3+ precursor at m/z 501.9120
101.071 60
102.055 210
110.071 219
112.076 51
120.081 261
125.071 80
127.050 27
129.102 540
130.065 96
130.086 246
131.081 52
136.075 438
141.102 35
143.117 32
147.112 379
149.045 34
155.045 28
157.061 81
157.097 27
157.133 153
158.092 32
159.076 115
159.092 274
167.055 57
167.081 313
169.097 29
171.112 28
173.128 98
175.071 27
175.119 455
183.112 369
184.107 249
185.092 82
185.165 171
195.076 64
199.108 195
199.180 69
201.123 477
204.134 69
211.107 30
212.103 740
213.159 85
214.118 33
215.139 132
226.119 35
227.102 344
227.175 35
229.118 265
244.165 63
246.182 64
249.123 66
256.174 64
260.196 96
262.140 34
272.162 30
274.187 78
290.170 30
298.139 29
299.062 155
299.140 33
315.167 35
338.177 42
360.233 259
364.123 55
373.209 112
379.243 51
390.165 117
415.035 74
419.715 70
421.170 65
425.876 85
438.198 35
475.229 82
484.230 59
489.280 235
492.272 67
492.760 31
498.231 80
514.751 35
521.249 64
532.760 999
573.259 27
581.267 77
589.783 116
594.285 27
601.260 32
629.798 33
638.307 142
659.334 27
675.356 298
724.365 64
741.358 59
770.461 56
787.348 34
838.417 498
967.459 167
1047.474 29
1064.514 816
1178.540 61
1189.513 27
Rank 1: LDPNPEYWEGKR (confident, 99%)
Error: -0.8 ppm
Share of listed intensity explained: 58%
Cleavages seen: 9 of 11
From protein: Intraflagellar transport protein 56 (IFT56, A0AVF1)
Protein positions: 490-501
Fragment assignments: 102.055 = E immonium; 136.075 = Y immonium; 158.092 = y1-NH3; 159.092 = W immonium; 175.119 = y1; 184.107 = internal-PN-CO; 199.108 = internal-PE-CO; 201.123 = a2; 211.107 = b2-H2O; 212.103 = internal-PN; 227.102 = internal-PE; 229.118 = b2; 315.167 = internal-EGK; 338.177 = y5++; 360.233 = y3; 390.165 = internal-PEY; 419.715 = y6++; 425.876 = y10+++; 438.198 = internal-PNPE; 475.229 = y7-H2O++; 484.230 = y7++; 489.280 = y4; 532.760 = y8++; 581.267 = y9-NH3++; 589.783 = y9++; 601.260 = internal-PNPEY; 629.798 = y10-NH3++; 638.307 = y10++; 675.356 = y5; 838.417 = y6; 967.459 = y7; 1047.474 = y8-NH3; 1064.514 = y8; 1178.540 = y9

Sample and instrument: Species sampled: Homo sapiens. Recorded for this sample: material: ejaculated spermatozoa. Proteolytic enzyme: trypsin. Peptide fragmentation: HCD.